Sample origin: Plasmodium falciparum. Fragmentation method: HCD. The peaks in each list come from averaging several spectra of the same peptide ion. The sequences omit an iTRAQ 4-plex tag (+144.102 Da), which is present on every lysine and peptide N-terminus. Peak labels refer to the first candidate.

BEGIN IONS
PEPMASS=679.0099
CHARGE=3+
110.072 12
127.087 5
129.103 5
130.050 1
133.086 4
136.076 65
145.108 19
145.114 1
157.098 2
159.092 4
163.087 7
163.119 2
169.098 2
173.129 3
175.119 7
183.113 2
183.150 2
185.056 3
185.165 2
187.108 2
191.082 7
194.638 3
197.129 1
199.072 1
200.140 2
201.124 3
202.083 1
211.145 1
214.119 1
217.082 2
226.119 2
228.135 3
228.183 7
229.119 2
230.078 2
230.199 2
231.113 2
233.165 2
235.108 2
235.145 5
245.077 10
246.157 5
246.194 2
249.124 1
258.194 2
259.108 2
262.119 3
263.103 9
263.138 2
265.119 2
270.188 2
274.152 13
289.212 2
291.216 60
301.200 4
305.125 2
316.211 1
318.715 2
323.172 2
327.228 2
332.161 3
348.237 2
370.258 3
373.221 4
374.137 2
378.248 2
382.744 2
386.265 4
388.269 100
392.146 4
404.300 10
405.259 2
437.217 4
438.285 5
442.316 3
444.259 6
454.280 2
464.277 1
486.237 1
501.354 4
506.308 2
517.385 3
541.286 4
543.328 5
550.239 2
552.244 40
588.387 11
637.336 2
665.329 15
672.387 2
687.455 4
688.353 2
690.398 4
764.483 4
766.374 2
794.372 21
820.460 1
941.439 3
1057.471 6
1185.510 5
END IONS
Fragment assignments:
291.216 → y1 +K
388.269 → y2 +P
194.638 → y2^2
501.354 → y3 +L
588.387 → y4 +S
687.455 → y5 +V
274.152 → b1 +E
437.217 → b2 +Y
552.244 → b3 +D
665.329 → b4 +I
794.372 → b5 +E
941.439 → b6 +F
1185.510 → b8 +DE
370.258 → y2-18
246.157 → a1
637.336 → a4
766.374 → a5
169.098 → internal VS-18
173.129 → internal SL-28
183.113 → internal SL-18
183.150 → internal LP-28
187.108 → internal VS
201.124 → internal SL
211.145 → internal LP
217.082 → internal DE-28
229.119 → internal DI
235.108 → internal FD-28
235.145 → internal YV-28
245.077 → internal DE
263.103 → internal FD
263.138 → internal YV
374.137 → internal EFD-18
392.146 → internal EFD
136.076 → imm. Y
145.108 → tag ion
Best match: EYDIEFDEYVSLPK
Chance of being right: 0.99
Mods: only the fixed ones | Formula: C89[13C]6H139N17[15N]2O30 | Theoretical neutral mass: 2034.0077 Da | Matched intensity: 68% | Stretches of unproven order: D7-E8